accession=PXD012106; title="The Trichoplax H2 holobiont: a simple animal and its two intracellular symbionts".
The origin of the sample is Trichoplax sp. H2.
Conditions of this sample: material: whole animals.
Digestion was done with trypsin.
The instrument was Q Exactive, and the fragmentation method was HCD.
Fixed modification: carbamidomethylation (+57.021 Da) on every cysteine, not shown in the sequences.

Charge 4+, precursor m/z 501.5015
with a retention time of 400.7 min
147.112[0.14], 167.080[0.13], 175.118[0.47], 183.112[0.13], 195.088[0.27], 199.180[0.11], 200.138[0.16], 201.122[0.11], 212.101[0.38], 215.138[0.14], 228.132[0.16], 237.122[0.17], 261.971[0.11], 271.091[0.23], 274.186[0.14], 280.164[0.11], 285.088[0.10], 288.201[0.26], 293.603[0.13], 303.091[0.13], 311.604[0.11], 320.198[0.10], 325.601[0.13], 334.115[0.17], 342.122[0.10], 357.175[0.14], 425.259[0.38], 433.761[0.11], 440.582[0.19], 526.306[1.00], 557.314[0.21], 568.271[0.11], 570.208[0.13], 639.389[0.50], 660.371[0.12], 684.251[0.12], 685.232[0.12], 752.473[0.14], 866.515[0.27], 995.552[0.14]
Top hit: GHM[Oxidation]NNNPNLENLLTHIR [confident]
Modifications: oxidation on M3 | Chemical formula: C83H135N29O27S | Calculated monoisotopic mass: 2001.9803 Da | Share of listed intensity explained: 71% | Cleavages seen: 12 of 16 | Precursor neutral mass: 2001.977 Da | Order taken from the database: G1-H2, P7-L9
Matched peaks:
175.118 → y1 +R
288.201 → y2 +I
425.259 → y3 +H
526.306 → y4 +T
639.389 → y5 +L
320.198 → y5^2
752.473 → y6 +L
866.515 → y7 +N
433.761 → y7^2
995.552 → y8 +E
660.371 → y11^2 +PNL
440.582 → y11^3
195.088 → b2 +GH
342.122 → b3 +M[Oxidation]
570.208 → b5 +NN
684.251 → b6 +N
334.115 → b6-NH3^2
200.138 → int NL-CO
212.101 → int NP
215.138 → int LT
228.132 → int NL
357.175 → int NLE
568.271 → int PNLEN